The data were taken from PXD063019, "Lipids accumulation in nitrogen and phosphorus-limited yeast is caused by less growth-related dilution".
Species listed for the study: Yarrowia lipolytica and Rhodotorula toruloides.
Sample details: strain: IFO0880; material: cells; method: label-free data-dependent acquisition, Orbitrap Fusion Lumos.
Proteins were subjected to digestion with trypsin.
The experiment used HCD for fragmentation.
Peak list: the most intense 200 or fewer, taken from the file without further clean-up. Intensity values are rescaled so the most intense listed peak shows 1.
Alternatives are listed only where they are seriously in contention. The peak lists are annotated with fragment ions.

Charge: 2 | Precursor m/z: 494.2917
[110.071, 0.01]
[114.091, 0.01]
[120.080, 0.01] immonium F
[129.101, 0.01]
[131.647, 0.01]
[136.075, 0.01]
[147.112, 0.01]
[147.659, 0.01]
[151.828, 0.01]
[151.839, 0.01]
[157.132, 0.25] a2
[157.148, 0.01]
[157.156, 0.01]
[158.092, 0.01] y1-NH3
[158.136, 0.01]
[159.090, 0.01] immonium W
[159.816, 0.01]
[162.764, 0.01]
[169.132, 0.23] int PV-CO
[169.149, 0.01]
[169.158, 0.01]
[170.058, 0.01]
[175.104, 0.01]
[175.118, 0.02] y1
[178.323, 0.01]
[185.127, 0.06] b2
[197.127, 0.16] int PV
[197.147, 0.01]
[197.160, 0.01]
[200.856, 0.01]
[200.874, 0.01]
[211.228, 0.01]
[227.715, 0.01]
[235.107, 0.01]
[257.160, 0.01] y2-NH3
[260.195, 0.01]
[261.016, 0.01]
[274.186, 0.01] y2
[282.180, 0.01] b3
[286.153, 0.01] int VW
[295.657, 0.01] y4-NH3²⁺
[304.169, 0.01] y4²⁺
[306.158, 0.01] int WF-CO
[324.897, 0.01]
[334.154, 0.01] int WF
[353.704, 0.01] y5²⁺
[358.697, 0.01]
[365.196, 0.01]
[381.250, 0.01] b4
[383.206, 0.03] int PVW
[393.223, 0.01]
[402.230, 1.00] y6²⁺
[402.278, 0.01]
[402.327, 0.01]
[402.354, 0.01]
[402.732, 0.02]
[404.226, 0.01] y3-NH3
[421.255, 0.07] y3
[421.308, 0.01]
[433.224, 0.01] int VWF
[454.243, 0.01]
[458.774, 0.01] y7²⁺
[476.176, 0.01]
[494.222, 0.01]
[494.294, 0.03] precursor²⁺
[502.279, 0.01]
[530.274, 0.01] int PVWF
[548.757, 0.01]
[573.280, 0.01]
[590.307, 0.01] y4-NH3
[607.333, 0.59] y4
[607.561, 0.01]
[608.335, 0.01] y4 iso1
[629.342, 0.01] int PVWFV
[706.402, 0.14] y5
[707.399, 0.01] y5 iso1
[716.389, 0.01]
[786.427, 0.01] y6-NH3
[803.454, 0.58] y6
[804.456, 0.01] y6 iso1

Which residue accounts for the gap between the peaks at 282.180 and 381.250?
The spacing of 99.070 matches valine (V), whose residue mass is 99.068.

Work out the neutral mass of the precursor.
Take the m/z, subtract 1.00728, multiply what remains by 2, and you get 986.569 Da.

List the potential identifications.
1) AIPVWFVR (99%)

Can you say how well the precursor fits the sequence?
The calculated value is m/z 494.2924, and the resulting error is -1.3 ppm.

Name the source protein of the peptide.
Isoleucine--tRNA ligase, cytoplasmic (AAT19DRAFT_13446, A0A2T0AEL0, Rhodotorula toruloides), residues 432 to 439; it is shared, with other genes numbering 3.

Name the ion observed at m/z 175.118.
m/z 175.118 represents y1, namely the last residue (R), charge 1+.